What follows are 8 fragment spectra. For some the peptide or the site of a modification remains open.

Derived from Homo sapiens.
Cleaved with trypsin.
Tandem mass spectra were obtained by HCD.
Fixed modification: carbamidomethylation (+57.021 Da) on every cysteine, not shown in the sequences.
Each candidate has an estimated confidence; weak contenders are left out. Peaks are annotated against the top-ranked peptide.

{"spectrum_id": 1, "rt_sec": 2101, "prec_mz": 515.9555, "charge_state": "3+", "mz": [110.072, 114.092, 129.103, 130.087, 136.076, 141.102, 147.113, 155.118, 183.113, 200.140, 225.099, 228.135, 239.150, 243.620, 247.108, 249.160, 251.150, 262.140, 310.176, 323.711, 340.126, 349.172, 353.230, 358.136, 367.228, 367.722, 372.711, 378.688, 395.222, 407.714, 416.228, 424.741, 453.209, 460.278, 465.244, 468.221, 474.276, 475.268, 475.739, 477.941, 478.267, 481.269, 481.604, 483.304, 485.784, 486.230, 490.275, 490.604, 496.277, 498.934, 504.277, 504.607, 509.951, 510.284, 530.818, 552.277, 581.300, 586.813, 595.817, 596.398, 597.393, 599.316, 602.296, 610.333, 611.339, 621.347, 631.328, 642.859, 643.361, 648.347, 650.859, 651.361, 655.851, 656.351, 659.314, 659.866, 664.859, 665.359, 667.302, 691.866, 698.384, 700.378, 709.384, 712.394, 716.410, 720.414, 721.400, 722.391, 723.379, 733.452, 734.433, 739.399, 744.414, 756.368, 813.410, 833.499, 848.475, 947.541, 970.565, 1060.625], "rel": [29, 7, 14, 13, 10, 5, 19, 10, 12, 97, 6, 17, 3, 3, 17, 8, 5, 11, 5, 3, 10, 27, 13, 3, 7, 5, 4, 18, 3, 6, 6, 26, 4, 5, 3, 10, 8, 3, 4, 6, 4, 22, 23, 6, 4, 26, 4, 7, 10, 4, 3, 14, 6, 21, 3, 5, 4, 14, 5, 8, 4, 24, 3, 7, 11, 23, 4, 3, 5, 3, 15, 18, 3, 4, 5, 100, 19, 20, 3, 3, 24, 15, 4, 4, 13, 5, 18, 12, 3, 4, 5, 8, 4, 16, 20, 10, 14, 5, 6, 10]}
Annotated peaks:
659.866 → y11++
200.140 → a2+
110.072 → imm H
349.172 → y3+
424.741 → b7++
486.230 → y4+
599.316 → y5+
698.384 → y6+
510.284 → precursor-NH3+++
813.410 → y7+
147.113 → y1+
651.361 → y11-H2O++ isotope
228.135 → b2+
650.859 → y11-H2O++
700.378 → b12++
129.103 → y1-H2O+
848.475 → b7+
130.087 → y1-NH3+
716.410 → y12++
262.140 → y2+
1060.625 → b9+
468.221 → y4-H2O+
340.126 → HSD internal
474.276 → b8++
367.228 → b6++
610.333 → y10++
477.941 → y12+++
509.951 → precursor-H2O+++
483.304 → b4+
416.228 → b7-NH3++
225.099 → HS internal
310.176 → b3-NH3+
251.150 → LH internal
947.541 → b8+
453.209 → LHSD internal
733.452 → b6+
475.739 → y8++
581.300 → y5-H2O+
465.244 → LHDV internal
530.818 → b9++
691.866 → b12-NH3++
243.620 → y4++
642.859 → b11++
Best match: NIVRLHDVLHSDK (99%)
PTMs: none | Precursor error: +1.5 ppm | Protein: Cyclin-dependent kinase 5 (CDK5, Q00535)

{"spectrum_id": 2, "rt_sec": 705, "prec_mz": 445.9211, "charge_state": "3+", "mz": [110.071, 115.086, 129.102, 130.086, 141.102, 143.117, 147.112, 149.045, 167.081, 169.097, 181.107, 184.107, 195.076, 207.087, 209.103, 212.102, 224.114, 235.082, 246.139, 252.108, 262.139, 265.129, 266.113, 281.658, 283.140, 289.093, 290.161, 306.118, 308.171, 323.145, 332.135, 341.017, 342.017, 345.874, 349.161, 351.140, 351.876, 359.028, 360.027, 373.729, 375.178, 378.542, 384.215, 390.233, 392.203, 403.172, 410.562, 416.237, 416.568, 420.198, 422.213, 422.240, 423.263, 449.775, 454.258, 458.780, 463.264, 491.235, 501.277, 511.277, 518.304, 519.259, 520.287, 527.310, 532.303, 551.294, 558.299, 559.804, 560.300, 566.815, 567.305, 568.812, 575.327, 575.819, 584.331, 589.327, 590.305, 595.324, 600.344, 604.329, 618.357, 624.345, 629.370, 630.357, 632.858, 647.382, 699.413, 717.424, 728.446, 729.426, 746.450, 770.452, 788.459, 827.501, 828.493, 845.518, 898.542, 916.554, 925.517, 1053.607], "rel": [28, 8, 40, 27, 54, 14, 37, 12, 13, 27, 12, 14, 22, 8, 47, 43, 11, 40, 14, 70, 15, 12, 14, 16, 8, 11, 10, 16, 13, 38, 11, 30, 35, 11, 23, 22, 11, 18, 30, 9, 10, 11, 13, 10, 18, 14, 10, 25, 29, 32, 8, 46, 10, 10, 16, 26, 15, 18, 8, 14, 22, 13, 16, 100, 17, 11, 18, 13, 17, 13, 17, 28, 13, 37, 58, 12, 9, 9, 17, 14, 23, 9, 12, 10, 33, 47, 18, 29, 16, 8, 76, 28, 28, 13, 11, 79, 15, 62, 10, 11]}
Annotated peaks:
527.310 → y9++
845.518 → y7+
746.450 → y6+
252.108 → NH internal
916.554 → y8+
584.331 → y10++
141.102 → a2+
647.382 → y5+
209.103 → HA internal
422.240 → y11+++
212.102 → PN internal
129.102 → y1-H2O+
323.145 → NHA internal
147.112 → y1+
575.819 → y10-NH3++
632.858 → y11++
420.198 → b4+
110.071 → imm H
130.086 → y1-NH3+
169.097 → b2+
458.780 → y8++
349.161 → PNH internal
518.304 → y9-H2O++
491.235 → b5+
392.203 → a4+
728.446 → y6-H2O+
262.139 → y2+
898.542 → y8-H2O+
184.107 → PN-CO internal
403.172 → b4-NH3+
266.113 → b3-NH3+
308.171 → HAV internal
575.327 → y10-H2O++
827.501 → y7-H2O+
265.129 → b3-H2O+
181.107 → HA-CO internal
629.370 → y5-H2O+
828.493 → y7-NH3+
1053.607 → y9+
224.114 → NH-CO internal
351.876 → y9+++
390.233 → y3+
630.357 → y5-NH3+
449.775 → y8-H2O++
423.263 → y7++
624.345 → y11-NH3++
373.729 → y6++
590.305 → b6+
595.324 → b11++
729.426 → y6-NH3+
422.213 → NHAV internal
283.140 → b3+
501.277 → TRKD internal
Best match: APNHAVVTRKDK (99%)
PTMs: none | Precursor error: -0.3 ppm | Protein: Serotransferrin (TF, P02787)

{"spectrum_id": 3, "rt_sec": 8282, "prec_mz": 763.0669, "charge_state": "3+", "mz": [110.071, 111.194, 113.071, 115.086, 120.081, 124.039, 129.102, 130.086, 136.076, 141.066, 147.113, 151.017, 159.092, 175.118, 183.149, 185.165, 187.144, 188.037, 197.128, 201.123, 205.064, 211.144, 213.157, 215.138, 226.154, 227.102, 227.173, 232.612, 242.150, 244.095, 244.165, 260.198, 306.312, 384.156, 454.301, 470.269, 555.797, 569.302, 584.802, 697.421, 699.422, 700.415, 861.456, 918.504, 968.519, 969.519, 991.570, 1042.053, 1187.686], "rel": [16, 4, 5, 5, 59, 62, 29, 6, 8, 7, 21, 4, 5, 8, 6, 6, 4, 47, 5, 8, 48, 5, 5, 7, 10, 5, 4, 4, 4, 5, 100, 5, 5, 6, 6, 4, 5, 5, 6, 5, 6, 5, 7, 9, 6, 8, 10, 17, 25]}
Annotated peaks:
244.165 → y2+
120.081 → imm F
205.064 → b2+
129.102 → y1-H2O+
1187.686 → y11+
147.113 → y1+
1042.053 → y18++
110.071 → imm H
991.570 → y9+
226.154 → y2-H2O+
136.076 → imm Y
215.138 → TL internal
141.066 → b2-CH4SO+
861.456 → y15++
968.519 → y17++
130.086 → y1-NH3+
454.301 → y4+
197.128 → PV internal
227.102 → EP internal
187.144 → TL-CO internal
Best match: GM[Oxidation]FTLFSYHPVPTEPLPIPK (90%)
PTMs: oxidation on M2 | Precursor error: +1.3 ppm | Protein: Anaphase-promoting complex subunit 1 (ANAPC1, Q9H1A4)

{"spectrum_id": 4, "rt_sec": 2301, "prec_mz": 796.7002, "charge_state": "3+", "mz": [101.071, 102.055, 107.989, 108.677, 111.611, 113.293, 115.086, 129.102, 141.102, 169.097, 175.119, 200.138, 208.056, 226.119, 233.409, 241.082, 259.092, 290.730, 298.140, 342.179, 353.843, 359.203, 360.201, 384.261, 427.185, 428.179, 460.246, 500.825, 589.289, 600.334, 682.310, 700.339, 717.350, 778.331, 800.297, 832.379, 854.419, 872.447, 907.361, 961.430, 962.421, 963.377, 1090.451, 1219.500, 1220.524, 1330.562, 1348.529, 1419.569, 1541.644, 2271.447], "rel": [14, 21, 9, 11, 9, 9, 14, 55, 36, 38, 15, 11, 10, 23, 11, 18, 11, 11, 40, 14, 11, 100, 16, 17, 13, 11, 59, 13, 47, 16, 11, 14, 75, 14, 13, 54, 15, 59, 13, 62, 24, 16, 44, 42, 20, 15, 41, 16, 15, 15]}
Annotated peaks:
359.203 → y3+
717.350 → y6+
961.430 → y8+
872.447 → b9+
460.246 → y4+
832.379 → y7+
589.289 → y5+
1090.451 → y9+
1219.500 → y10+
1348.529 → y11+
298.140 → PAE internal
169.097 → PA internal
141.102 → PA-CO internal
226.119 → QP internal
102.055 → imm E
241.082 → EE-H2O internal
384.261 → b4+
600.334 → b6+
1419.569 → y12+
1330.562 → y11-H2O+
175.119 → y1+
101.071 → imm Q
342.179 → y3-NH3+
700.339 → y6-NH3+
115.086 → a2+
259.092 → EE internal
200.138 → AK internal
Best match: AAKLSEGSQPAEEEEDQETPSR (99%)
PTMs: none | Precursor error: +2.6 ppm | Protein: Apoptotic chromatin condensation inducer in the nucleus (ACIN1, Q9UKV3)

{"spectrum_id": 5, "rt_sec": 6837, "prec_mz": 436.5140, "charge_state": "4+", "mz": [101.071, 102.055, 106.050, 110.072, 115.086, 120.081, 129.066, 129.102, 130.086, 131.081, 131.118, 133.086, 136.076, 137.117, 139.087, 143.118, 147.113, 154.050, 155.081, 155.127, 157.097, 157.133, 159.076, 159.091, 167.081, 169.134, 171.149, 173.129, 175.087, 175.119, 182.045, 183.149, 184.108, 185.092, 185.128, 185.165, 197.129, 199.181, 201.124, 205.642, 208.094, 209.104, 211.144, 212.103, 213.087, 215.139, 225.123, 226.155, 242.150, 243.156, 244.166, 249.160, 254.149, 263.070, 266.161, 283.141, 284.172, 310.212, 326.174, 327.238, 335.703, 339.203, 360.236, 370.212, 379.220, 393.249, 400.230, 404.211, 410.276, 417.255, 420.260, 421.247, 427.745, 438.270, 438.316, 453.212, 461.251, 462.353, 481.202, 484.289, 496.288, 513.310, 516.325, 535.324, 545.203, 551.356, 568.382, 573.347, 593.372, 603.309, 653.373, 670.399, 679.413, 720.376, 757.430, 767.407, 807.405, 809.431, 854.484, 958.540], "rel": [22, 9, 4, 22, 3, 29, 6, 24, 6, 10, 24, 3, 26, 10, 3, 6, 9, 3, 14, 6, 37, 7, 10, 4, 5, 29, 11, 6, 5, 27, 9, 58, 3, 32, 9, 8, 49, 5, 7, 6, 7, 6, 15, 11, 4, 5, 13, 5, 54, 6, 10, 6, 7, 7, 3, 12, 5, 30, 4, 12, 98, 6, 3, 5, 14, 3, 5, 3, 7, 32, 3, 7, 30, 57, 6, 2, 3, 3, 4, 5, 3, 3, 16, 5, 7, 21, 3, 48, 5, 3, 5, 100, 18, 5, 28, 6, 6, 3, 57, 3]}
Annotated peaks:
670.399 → y7+
335.703 → y7++
183.149 → PL-CO internal
854.484 → y9+
438.270 → b4+
242.150 → b2+
197.129 → PV internal
573.347 → y6+
157.097 → GV internal
185.092 → PS internal
417.255 → y4+
427.745 → y9++
310.212 → PVL internal
169.134 → PV-CO internal
757.430 → y8+
175.119 → y1+
129.102 → GV-CO internal
101.071 → imm Q
551.356 → b5+
679.413 → b6+
516.325 → y5+
211.144 → PL internal
155.081 → PG internal
379.220 → y8++
225.123 → b2-NH3+
410.276 → a4+
421.247 → b4-NH3+
254.149 → PGV internal
339.203 → b3+
535.324 → PVLQP internal
370.212 → y8-H2O++
400.230 → y4-NH3+
484.289 → y10++
167.081 → PS-H2O internal
496.288 → PGVGGK internal
360.236 → y3+
420.260 → b4-H2O+
Best match: LQPVLQPLPSPGVGGKR (99%)
PTMs: none | Precursor error: +3.8 ppm | Protein: Collagen alpha-3(VI) chain (COL6A3, P12111)

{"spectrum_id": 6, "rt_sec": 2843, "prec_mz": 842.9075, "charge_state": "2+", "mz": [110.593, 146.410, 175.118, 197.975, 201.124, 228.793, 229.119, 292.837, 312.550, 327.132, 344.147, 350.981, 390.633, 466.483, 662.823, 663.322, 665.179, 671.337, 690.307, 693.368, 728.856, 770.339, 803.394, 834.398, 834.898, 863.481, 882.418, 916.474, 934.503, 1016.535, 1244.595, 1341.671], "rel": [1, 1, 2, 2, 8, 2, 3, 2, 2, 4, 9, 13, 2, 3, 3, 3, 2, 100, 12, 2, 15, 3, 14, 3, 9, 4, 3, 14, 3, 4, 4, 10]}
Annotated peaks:
671.337 → y11++
728.856 → y12++
803.394 → y6+
916.474 → y7+
690.307 → y5+
1341.671 → y11+
344.147 → b3+
201.124 → a2+
1244.595 → y10+
327.132 → PN[Deamidated]N internal
229.119 → b2+
882.418 → b8+
663.322 → y11-NH3++ isotope
662.823 → y11-NH3++
834.398 → precursor-NH3++
175.118 → y1+
Best match: DLDPN[Deamidated]NVIIEQEER (65%) or DLDPNN[Deamidated]VIIEQEER (35%)
The site of the modification is ambiguous.
Protein: Zinc finger CCHC domain-containing protein 17 (ZCCHC17, Q9NP64)

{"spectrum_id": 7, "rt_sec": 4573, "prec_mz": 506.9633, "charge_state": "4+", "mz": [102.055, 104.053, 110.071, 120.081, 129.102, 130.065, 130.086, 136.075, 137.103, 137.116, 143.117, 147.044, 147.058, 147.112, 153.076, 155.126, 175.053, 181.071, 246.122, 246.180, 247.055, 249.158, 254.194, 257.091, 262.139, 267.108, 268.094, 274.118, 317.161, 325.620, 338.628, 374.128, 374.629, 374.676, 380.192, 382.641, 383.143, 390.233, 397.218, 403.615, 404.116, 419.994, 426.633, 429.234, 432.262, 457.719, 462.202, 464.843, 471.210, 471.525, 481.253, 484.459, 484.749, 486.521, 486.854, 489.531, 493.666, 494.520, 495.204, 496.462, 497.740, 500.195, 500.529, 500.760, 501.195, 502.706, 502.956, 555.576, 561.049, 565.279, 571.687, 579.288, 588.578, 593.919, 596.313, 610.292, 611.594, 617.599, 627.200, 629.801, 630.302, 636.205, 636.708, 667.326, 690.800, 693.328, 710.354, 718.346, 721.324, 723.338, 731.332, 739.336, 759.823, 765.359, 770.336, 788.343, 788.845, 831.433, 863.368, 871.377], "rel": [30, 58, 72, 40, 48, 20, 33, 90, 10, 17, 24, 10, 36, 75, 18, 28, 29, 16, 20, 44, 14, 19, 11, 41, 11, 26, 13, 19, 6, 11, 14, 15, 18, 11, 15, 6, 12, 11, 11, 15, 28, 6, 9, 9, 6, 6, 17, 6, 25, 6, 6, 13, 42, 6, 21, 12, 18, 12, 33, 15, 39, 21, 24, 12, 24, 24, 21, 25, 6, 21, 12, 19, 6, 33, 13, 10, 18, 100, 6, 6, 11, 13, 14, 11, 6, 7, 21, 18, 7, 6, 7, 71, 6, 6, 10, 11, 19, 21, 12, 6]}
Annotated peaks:
617.599 → y15+++
147.112 → y1+
110.071 → imm H
104.053 → imm M
129.102 → y1-H2O+
120.081 → imm F
147.058 → a1+
130.086 → y1-NH3+
593.919 → y14+++
102.055 → imm E
175.053 → b1+
555.576 → y13+++
502.706 → precursor-NH3++++
502.956 → precursor-NH3++++ isotope
863.368 → y7+
262.139 → y2+
374.676 → y6++
390.233 → y3+
317.161 → y5++
464.843 → b11+++
690.800 → y11++
Best match: [Carbamyl]-MADFHKEEMDDQDKDK (99%)
PTMs: carbamylation on the N-terminus | Precursor error: -0.5 ppm | Protein: Thyroid hormone receptor-associated protein 3 (THRAP3, Q9Y2W1)

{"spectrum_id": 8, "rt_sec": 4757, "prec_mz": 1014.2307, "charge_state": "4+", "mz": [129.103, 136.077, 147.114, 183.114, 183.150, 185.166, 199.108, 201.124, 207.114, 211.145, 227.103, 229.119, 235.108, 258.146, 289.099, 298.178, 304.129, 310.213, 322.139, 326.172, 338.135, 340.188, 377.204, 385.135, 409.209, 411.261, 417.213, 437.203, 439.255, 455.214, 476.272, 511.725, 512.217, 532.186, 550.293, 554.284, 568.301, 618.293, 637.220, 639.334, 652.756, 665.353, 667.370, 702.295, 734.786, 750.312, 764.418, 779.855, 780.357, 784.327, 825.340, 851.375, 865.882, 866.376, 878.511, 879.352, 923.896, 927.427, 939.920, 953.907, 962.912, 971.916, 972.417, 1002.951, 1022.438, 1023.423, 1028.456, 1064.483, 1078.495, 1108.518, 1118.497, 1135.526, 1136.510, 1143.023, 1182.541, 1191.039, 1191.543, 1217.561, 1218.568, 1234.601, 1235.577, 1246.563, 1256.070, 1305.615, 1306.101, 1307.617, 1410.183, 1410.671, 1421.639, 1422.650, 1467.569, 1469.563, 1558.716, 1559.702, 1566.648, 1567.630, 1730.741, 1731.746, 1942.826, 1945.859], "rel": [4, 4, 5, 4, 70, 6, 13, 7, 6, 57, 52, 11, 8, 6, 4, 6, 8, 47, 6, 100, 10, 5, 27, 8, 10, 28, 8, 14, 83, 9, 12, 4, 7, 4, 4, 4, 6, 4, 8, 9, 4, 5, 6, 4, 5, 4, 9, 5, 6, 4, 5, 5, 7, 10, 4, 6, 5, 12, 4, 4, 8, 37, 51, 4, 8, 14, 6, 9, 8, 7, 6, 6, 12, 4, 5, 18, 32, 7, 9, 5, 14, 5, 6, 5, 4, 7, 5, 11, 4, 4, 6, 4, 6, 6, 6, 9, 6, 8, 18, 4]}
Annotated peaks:
326.172 → VEP internal
439.255 → PIVE internal
972.417 → y16++ isotope
310.213 → LVP internal
971.916 → y16++
1191.543 → y20++ isotope
377.204 → y3+
1942.826 → y16+
1191.039 → y20++
1235.577 → b11+
1023.423 → b9+
1136.510 → b10+
476.272 → y4+
927.427 → y7+
866.376 → y14++ isotope
455.214 → y7-H2O++
1064.483 → y8+
639.334 → y5+
1218.568 → b11-H2O+ isotope
235.108 → b2+
304.129 → b3-H2O+
417.213 → b4-H2O+
385.135 → PDGD internal
962.912 → y16-H2O++
637.220 → PDGDHD internal
1731.746 → y14+ isotope
1217.561 → b11-H2O+
1108.518 → a10+
865.882 → y14++
1028.456 → y17++
322.139 → b3+
1118.497 → b10-H2O+
1730.741 → y14+
207.114 → a2+
1558.716 → y12+
258.146 → y2-H2O+
780.357 → y12++ isotope
1182.541 → y20-NH3++
147.114 → y1+
779.855 → y12++
665.353 → PIVEPE internal
851.375 → b7+
1246.563 → y21-H2O++
1410.183 → y24++
1422.650 → y11+ isotope
1421.639 → y11+
129.103 → y1-H2O+
1945.859 → b34-NH3++
136.077 → imm Y
532.186 → CQQN[Deamidated] internal
Best match: YASICQQN[Deamidated]GLVPIVEPEVIPDGDHDLEHCQYVTEK (65%) or YASICQQNGLVPIVEPEVIPDGDHDLEHCQ[Deamidated]YVTEK (15%) or YASICQQNGLVPIVEPEVIPDGDHDLEHCQYVTEK picked at isotope +1 (10%)
Protein: Fructose-bisphosphate aldolase B (ALDOB, P05062)